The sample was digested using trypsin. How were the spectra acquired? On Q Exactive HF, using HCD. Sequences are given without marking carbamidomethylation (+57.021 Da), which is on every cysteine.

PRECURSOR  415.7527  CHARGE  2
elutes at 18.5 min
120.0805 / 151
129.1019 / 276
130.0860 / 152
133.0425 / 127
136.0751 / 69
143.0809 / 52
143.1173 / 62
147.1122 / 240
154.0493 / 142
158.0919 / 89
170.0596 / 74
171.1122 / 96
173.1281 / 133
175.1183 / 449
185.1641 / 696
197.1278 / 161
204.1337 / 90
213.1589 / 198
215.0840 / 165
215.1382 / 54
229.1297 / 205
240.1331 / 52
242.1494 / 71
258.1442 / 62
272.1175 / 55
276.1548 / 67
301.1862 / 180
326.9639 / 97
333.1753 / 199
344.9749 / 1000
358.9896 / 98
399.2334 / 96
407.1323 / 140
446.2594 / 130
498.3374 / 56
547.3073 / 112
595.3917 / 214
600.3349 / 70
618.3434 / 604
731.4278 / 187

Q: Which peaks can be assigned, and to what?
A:
185.16	a2
618.34	y6
129.10	y1-H2O
147.11	y1
333.18	y3
213.16	b2
731.43	y7
130.09	y1-NH3
446.26	y4
547.31	y5
600.33	y6-H2O
276.15	y2
258.14	y2-H2O

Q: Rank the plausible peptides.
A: VLATLGEK
Conf.: confident
Competing matches: -

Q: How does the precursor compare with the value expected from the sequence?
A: Theory gives m/z 415.7527; the error is then -0.1 ppm.

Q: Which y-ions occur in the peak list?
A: y1, y2, y3, y4, y5, y6 and y7.

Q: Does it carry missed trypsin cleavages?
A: Zero missed sites.